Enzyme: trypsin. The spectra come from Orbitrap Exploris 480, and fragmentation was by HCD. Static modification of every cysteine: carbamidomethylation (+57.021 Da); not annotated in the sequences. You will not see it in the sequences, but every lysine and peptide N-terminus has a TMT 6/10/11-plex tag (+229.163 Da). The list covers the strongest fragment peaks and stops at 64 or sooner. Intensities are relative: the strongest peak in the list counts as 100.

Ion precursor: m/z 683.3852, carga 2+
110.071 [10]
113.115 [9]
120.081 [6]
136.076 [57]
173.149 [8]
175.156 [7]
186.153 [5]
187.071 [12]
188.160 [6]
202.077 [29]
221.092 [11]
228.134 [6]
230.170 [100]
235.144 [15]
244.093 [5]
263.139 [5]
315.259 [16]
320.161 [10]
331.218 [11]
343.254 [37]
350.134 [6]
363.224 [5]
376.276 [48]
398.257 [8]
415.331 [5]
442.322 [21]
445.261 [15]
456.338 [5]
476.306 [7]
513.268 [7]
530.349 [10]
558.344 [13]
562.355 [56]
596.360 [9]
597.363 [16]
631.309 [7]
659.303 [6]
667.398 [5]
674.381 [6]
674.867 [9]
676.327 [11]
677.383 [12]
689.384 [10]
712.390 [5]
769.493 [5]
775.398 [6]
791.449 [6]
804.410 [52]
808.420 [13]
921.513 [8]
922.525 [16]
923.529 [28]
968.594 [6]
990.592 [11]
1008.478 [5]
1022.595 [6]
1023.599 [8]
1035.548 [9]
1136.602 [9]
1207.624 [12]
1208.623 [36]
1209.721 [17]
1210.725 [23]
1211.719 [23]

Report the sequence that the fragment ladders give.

Precursor (2+) at m/z 683.3852: neutral mass 1364.756 Da.

y ladder, read from the C-terminal end, beginning with water plus a proton (19.018):
y1 376.276: +357.258 = K(+229.16)
y2 562.355: +186.079 = W
y3 677.383: +115.028 = D
y4 808.420: +131.037 = M
y5 921.513: +113.093 = L/I
y6 1035.548: +114.035 = N
The whole peptide (MH+) lies 330.22 above the last y ion, matching T with the terminal +229.16

Beginning at a proton (1.007), read the b ions from the N-terminus:
b1 331.218: +330.211 = T with the terminal +229.16
b2 445.261: +114.043 = N
b3 558.344: +113.083 = L/I
b4 689.384: +131.040 = M
b5 804.410: +115.026 = D
Spacing between the final b ion and MH+ minus water: 543.34 = a gap that could be K(+229.16) + W

The assignment is TNLMDWK, and calculation gives its mass as 1364.753 Da. These steps cannot tell L from I.

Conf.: 0.99
Matched peaks:
| m/z | ion |
|---|---|
| 230.170 | intact tag |
| 331.218 | b1+ |
| 376.276 | y1+ |
| 445.261 | b2+ |
| 530.349 | a3+ |
| 558.344 | b3+ |
| 562.355 | y2+ |
| 674.381 | precursor-H2O++ |
| 674.867 | precursor-NH3++ |
| 677.383 | y3+ |
| 689.384 | b4+ |
| 804.410 | b5+ |
| 808.420 | y4+ |
| 921.513 | y5+ |
| 1035.548 | y6+ |